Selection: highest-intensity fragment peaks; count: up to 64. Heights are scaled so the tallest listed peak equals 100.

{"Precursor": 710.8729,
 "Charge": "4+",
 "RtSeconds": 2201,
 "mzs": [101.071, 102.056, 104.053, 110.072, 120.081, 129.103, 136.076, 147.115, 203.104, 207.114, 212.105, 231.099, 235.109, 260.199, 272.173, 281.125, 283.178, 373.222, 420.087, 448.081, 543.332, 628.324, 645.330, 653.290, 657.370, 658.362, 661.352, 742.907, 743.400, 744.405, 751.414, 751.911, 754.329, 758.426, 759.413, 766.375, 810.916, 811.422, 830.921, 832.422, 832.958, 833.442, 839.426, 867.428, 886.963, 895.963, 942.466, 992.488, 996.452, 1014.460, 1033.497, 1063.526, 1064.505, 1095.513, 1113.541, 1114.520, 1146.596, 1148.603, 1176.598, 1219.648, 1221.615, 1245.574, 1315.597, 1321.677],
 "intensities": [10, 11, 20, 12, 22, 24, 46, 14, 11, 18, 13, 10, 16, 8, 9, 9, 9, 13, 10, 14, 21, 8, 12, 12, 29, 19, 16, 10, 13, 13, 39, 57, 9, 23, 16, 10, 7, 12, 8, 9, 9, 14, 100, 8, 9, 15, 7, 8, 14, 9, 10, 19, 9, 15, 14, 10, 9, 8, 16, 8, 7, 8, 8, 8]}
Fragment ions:
| m/z | ion |
|---|---|
| 272.17 | y2 |
| 373.22 | y3 |
| 543.33 | y5 |
| 657.37 | y6 |
| 758.43 | y7 |
| 1219.65 | y11 |
| 751.41 | y14(2+) |
| 832.96 | y15(2+) |
| 992.49 | b8 |
| 1063.53 | b9 |
| 1176.60 | b10 |
| 811.42 | b14(2+) |
| 742.91 | y14-NH3(2+) |
| 1321.68 | b11-H2O |
| 102.06 | a1 |
| 1148.60 | a10 |
| 283.18 | PGK internal |
| 120.08 | immonium F |
| 136.08 | immonium Y |
| 751.91 | y14(2+) 13C |
Best hit: EKVFPEFDALYPGKFTNVTNGITPR, highly likely
Molecular formula: C132H198N32O38
Error: +2.8 ppm
Explained intensity: 38%
Protein: Alpha-1,4 glucan phosphorylase (C3Y92_00230, A0A4V0YQB8)
Location: 449-473
Stretches of unproven order: E1-D8, P12-K14, F15-V18, G21-I22, P24-R25

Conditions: Sample details: material: cells; genotype: wild type; treatment: electron donor: methanol; dose: 20 mM; medium: sulfate basal medium with cobalt and vitamin B12; time: mid-exponential phase. The protein sample was treated with trypsin for digestion. The instrument was Orbitrap Exploris 480, and the fragmentation method was HCD.